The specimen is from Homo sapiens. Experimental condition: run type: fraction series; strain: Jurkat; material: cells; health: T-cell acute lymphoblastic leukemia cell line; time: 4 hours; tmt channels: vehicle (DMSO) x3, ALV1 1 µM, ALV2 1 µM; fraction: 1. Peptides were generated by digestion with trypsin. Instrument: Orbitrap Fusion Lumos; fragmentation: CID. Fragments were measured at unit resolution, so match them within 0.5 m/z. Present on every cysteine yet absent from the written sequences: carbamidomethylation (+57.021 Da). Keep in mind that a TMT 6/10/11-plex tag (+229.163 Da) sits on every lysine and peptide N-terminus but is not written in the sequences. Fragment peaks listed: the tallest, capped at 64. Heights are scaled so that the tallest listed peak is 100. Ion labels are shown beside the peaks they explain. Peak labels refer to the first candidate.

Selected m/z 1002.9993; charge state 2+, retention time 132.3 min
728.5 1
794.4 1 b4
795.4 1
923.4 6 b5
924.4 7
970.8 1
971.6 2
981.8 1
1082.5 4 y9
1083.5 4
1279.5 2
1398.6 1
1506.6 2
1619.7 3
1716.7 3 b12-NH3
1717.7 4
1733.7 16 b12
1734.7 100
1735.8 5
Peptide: YNTWEPEENILDPR (confidence 60%); or another sequence or form (confidence 40%)
Measured neutral mass: 2003.984 Da